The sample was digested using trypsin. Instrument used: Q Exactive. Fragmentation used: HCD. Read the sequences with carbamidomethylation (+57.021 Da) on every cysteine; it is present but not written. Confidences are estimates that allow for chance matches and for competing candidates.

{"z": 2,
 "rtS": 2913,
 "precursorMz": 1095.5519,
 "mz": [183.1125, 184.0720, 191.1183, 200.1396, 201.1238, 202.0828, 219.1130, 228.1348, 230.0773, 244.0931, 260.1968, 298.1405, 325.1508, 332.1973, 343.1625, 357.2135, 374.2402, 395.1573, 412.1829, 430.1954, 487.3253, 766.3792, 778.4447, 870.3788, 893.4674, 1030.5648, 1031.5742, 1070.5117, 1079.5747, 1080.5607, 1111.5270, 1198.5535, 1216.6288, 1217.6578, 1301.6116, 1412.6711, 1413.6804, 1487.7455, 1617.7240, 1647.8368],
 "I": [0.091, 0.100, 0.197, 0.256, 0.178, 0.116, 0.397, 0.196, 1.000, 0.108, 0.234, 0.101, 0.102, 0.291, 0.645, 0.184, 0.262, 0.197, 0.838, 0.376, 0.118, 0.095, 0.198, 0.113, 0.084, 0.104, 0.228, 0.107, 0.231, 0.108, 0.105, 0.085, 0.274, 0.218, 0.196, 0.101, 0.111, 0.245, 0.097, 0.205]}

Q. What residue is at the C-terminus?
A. Lysine (K)

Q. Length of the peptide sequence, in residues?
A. Residue count: 19.

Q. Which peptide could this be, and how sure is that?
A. NDLSICGTLHSVDQYLNIK
Confidence: 0.99

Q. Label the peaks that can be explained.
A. {"LS-18 internal": 183.1125, "LN-28 internal": 200.1396, "LS internal": 201.1238, "a2": 202.0828, "LN internal": 228.1348, "b2": 230.0773, "DQ internal": 244.0931, "y2": 260.1968, "b3-18": 325.1508, "b3": 343.1625, "y3-17": 357.2135, "y3": 374.2402, "b4-18": 412.1829, "b4": 430.1954, "y4": 487.3253, "y6": 778.4447, "y7": 893.4674, "y9": 1079.5747, "b10": 1111.5270, "b11": 1198.5535, "y10": 1216.6288, "b13": 1412.6711, "b13 isotope": 1413.6804, "y14": 1647.8368}

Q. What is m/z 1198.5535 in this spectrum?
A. m/z 1198.5535 is b11: the first 11 residues (NDLSICGTLHS), charge 1+.